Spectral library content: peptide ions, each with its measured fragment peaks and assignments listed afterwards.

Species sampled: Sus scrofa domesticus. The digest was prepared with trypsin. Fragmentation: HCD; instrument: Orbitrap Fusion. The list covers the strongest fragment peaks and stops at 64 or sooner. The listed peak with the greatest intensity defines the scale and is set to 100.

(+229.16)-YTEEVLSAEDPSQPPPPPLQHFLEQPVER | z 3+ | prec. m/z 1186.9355
```text
173.50 → 100.0
230.17 → 72.4 (intact tag)
795.42 → 63.7 (y13++)
843.95 → 63.2 (y14++)
733.43 → 54.1
752.37 → 48.1 (b4)
851.43 → 41.5 (b5)
892.48 → 40.0 (y15++)
173.49 → 35.8
329.24 → 34.4
964.52 → 31.2 (b6)
801.48 → 27.1
426.25 → 26.0
1366.65 → 24.4 (b10)
1047.57 → 22.4
442.32 → 19.2
313.15 → 19.0 (internal PSQ)
513.36 → 18.5
827.48 → 16.8
1051.55 → 16.6 (b7)
941.00 → 16.5 (y16++)
138.05 → 16.0
175.12 → 15.5 (y1)
1116.12 → 15.5
202.12 → 15.4 (y3++)
1017.54 → 13.3 (y8)
584.40 → 13.3
698.44 → 12.1
1217.66 → 12.0
990.54 → 11.1
1252.62 → 10.9
376.28 → 10.7
301.24 → 10.1
1200.67 → 10.0
248.18 → 9.7
716.91 → 8.8
185.09 → 8.8
1115.61 → 8.6
295.14 → 8.6 (internal PSQ-H2O)
167.12 → 8.5
896.52 → 8.2
1181.66 → 8.2
746.90 → 8.2 (y12++)
393.23 → 8.1 (b1)
436.26 → 8.0 (internal PPLQ)
628.34 → 7.8 (y5)
823.44 → 7.5 (a5)
703.42 → 7.3
195.11 → 7.3
949.52 → 7.2
409.22 → 7.0
1090.55 → 7.0
184.11 → 6.6
715.07 → 6.5
1531.19 → 6.5
157.10 → 6.3
204.09 → 6.3
173.21 → 6.3
477.04 → 6.3
482.76 → 5.9
347.83 → 5.9
479.32 → 5.9
714.98 → 5.8
276.65 → 5.4
```
Estimated probability: 99%